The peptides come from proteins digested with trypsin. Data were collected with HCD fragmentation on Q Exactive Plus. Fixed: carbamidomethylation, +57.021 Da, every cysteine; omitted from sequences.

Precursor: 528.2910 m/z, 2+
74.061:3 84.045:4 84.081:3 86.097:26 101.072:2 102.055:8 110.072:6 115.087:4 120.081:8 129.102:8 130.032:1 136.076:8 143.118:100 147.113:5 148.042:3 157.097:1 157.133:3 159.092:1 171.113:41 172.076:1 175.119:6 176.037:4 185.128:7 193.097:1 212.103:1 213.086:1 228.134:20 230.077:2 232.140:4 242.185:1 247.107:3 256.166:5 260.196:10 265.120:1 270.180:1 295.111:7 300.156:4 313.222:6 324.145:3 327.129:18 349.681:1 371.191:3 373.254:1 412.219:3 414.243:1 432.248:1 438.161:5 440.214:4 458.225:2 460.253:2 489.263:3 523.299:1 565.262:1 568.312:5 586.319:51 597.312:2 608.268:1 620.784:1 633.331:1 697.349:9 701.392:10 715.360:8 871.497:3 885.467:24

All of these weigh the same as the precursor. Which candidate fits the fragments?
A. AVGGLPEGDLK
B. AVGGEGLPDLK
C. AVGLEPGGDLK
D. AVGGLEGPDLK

C - AVGLEPGGDLK. The b and y ion matches total 6 for A, 5 for B, 9 for C and 5 for D.

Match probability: 99%
Identified fragments: imm E-H2O at 84.045, imm K-NH3 at 84.081, imm L/I at 86.097, imm E at 102.055, y1-H2O at 129.102, a2 at 143.118, y1 at 147.113, internal VG at 157.097, b2 at 171.113, internal PGG at 212.103, b3 at 228.134, internal GGD at 230.077, y2-H2O at 242.185, y2 at 260.196, internal VGL at 270.180, internal GLE at 300.156, internal PGGD at 327.129, y4 at 432.248, internal PGGDL at 440.214, y5 at 489.263, y6-H2O at 568.312, y6 at 586.319, y7-H2O at 697.349, y7 at 715.360, y9 at 885.467